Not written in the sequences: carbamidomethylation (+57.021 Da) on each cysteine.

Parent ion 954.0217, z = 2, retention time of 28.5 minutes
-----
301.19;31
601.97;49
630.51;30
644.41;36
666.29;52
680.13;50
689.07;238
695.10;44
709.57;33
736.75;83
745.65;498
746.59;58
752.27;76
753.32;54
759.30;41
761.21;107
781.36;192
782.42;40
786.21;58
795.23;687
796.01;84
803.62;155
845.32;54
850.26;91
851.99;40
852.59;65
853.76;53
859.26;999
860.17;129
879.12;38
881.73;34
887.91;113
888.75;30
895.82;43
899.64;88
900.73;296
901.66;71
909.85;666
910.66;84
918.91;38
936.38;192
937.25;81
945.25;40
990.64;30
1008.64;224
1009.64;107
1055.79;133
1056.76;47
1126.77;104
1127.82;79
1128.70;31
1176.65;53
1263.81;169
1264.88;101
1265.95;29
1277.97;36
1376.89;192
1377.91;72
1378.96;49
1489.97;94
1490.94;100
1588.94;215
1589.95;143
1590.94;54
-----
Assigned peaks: y6 630.51; y9 899.64; y10 1055.79; y11 1126.77; y12 1263.81; y13 1376.89; y15++ 761.21; b7 644.41; b8 781.36; b9 852.59; b10 1008.64; b12 1176.65; b15 1489.97; b15++ 745.65; b16 1588.94; b16++ 795.23; b17++ 859.26; b18++ 909.85; y3-H2O 301.19; y9-H2O 881.73; b10-H2O 990.64; b17-H2O++ 850.26; b18-H2O++ 900.73; y13++ or b14++ 689.07; precursor-H2O++ 945.25; b8 isotope 782.42; b10 isotope 1009.64; y10 isotope 1056.76; y11 isotope 1127.82; y12 isotope 1264.88; y13 isotope 1377.91; b15 isotope 1490.94; b16 isotope 1589.95
Leading candidate: VTADSGIHARPATVLVQTA
Confidence: 0.99
Calculated monoisotopic mass: 1906.0272 Da | Precursor error: +0.9 ppm | Intensity explained: 75% | Bond coverage: 12 of 18 | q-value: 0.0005 | Species: Bacillus subtilis | Measured neutral mass: 1906.029 Da

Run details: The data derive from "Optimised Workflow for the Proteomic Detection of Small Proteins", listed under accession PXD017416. The sample is from Bacillus subtilis subsp. subtilis str. 168. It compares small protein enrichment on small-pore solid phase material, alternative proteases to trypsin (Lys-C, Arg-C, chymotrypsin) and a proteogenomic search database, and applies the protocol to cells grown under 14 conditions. Sample details: strain: 168 trp+; material: cells (intracellular proteins); extract: Lys-C digest; method: LTQ Orbitrap Elite, CID. Protease used: trypsin. Fragmentation mode: CID. Low-resolution MS/MS; allow 0.5 m/z on fragment masses.